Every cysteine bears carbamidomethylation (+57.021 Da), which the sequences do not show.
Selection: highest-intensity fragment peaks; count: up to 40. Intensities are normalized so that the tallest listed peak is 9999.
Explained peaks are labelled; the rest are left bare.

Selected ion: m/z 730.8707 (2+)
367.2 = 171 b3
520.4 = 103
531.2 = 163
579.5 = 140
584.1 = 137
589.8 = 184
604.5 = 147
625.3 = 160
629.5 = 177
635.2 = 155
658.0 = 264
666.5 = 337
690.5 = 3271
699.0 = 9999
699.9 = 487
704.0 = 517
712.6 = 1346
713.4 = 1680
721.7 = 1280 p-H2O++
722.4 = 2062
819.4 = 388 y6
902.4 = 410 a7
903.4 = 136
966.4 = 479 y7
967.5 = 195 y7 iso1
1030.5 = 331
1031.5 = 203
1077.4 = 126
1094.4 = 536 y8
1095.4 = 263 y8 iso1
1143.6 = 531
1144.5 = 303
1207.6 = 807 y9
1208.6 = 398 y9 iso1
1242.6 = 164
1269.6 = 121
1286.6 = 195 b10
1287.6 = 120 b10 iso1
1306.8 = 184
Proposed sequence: [Delta:H(2)C(2)]-KVIQM[Oxidation]QCNLER, probable
Modified residues: an acetaldehyde adduct on the N-terminus and oxidation on M5 | Calculated mass: 1459.7276 Da | Precursor error: -0.5 ppm | Share of listed intensity explained: 18% | Bond coverage: 5 of 10 | Protein: Nuclear receptor-binding protein 2 (NRBP2, Q9NSY0) | Species: Homo sapiens

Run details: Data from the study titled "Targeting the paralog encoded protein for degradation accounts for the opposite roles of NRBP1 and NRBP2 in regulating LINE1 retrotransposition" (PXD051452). Taxon: Homo sapiens. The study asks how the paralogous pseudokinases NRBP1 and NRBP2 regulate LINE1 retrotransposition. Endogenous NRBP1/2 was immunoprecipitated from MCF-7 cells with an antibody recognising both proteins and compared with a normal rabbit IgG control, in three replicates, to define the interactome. Sample details: strain: MCF-7; material: cells; extract: immunoprecipitate, in-gel trypsin digest. The proteins were cleaved with trypsin. The fragment scans are low resolution (about ±0.5 m/z).